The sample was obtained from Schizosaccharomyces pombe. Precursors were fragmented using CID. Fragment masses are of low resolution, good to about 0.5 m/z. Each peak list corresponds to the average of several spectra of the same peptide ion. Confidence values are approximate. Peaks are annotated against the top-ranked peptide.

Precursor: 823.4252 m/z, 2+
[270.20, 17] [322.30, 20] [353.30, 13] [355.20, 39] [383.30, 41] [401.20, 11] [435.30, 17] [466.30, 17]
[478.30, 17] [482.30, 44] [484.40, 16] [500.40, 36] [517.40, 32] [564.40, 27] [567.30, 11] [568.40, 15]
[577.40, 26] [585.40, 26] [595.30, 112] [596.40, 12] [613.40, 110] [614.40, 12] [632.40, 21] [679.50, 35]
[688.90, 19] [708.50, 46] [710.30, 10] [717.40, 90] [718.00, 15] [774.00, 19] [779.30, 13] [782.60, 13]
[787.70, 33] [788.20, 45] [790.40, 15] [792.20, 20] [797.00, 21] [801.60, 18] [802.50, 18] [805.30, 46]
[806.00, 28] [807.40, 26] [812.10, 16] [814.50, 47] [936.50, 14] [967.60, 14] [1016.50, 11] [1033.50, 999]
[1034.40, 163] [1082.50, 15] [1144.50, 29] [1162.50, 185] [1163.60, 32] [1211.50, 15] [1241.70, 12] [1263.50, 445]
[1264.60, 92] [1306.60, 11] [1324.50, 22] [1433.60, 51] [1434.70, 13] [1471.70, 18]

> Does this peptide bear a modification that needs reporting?
No, there is none to report.

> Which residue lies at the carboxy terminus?
Arginine [R].

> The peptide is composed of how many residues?
14 residues long.

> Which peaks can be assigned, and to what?
a(4) (355.20), b(4) (383.30), y(3) (435.30), y(8)++ (517.40), y(4) (564.40), a(6) (585.40), b(6)-H2O (595.30), b(6)-H2O M+1 (596.40), b(6) (613.40), b(6) M+1 (614.40), y(10)++ (632.40), y(5) (679.50), y(12)-H2O++ (708.50), y(12)++ (717.40), y(6) (807.40), precursor-H2O++ (814.50), y(8) (1033.50), y(8) M+1 (1034.40), b(10) (1082.50), y(9)-H2O (1144.50), y(9) (1162.50), y(9) M+1 (1163.60), y(10) (1263.50), y(10) M+1 (1264.60), y(12) (1433.60), y(12) M+1 (1434.70), b(13) (1471.70)

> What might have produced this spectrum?
- VIGITEPEQDEIFR | 0.99